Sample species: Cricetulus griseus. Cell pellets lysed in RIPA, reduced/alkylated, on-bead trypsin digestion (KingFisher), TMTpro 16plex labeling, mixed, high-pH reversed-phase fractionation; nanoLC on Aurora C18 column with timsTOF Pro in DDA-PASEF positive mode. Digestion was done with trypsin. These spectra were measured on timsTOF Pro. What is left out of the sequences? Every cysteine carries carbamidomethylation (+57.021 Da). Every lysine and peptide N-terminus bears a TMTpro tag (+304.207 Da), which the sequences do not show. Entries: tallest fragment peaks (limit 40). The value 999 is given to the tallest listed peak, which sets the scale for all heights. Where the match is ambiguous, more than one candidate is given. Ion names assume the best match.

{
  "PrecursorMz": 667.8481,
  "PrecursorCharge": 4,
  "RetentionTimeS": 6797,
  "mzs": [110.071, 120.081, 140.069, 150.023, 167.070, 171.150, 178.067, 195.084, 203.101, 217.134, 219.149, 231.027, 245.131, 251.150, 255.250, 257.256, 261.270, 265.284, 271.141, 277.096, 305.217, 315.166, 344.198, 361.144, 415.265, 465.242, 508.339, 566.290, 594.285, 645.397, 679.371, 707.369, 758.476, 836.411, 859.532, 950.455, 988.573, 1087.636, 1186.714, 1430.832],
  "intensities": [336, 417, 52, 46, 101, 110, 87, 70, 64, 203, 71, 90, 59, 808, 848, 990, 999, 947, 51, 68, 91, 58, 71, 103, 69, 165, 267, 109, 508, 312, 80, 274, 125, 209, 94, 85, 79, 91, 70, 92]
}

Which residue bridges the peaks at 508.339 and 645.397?
The spacing of 137.058 matches histidine (H), whose residue mass is 137.059.

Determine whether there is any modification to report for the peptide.
No.

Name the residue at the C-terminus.
K, lysine.

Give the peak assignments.
110.071 [imm H], 120.081 [imm F], 344.198 [internal-PFV], 465.242 [b1], 508.339 [y2], 566.290 [a2], 594.285 [b2], 645.397 [y3], 679.371 [a3], 707.369 [b3], 758.476 [y4], 836.411 [b4], 859.532 [y5], 950.455 [b5], 988.573 [y6], 1087.636 [y7], 1186.714 [y8], 1430.832 [y10]

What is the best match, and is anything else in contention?
CELENCQPFVVETLHGK
Est. probability: 99%